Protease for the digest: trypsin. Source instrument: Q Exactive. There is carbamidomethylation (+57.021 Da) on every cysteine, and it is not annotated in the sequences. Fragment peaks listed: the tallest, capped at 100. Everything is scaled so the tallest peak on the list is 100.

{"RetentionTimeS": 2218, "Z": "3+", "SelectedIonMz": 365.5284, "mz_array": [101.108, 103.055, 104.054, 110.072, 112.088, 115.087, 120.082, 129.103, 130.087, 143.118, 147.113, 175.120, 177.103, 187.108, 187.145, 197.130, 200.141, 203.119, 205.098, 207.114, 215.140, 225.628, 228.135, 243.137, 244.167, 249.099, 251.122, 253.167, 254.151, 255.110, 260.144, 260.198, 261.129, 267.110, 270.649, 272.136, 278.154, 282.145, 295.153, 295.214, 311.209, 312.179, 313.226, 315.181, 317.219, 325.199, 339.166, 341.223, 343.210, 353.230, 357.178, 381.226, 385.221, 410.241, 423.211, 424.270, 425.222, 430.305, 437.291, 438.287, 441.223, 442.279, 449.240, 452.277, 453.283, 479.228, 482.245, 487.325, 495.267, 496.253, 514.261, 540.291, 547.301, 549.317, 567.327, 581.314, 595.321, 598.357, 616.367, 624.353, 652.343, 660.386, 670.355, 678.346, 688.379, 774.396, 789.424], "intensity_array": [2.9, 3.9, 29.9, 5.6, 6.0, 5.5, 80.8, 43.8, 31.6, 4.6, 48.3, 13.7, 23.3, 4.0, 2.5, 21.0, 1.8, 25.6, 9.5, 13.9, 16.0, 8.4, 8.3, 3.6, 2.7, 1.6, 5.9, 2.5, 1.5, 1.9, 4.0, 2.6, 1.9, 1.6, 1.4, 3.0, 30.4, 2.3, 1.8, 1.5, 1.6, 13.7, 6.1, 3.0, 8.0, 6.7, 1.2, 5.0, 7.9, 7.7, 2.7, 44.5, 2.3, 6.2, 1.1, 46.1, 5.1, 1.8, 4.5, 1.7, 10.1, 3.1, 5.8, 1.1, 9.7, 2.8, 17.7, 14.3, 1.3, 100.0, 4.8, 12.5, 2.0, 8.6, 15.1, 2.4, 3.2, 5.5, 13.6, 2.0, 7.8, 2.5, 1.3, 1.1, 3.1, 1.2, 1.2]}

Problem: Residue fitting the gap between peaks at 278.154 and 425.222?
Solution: The match is phenylalanine (F): gap 147.068, residue mass 147.068.

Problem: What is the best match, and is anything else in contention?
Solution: ELRDVGFMK
Chance of being right: 0.99
Other possibilities: nothing close

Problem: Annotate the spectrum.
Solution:
  496.253 b4-H2O
  120.082 immonium F
  147.113 y1
  381.226 b3-H2O
  129.103 y1-H2O
  130.087 y1-NH3
  278.154 y2
  104.054 immonium M
  177.103 internal-GF-CO
  482.245 y4
  215.140 a2
  205.098 internal-GF
  652.343 b6-H2O
  112.088 immonium R-NH3
  425.222 y3
  514.261 b4
  260.144 y2-H2O
  243.137 b2
  595.321 b5-H2O
  272.136 internal-RD
  101.108 immonium K
  581.314 y5
  385.221 internal-LRD
  261.129 y2-NH3
  670.355 b6
Probable second peptide in the scan: KAINMESFVEHR, charge 4, m/z 365.94; its peaks: y1 175.120, b2 200.141, y2 312.179, b3 313.226, y3 441.223, y4 540.291, y6 774.396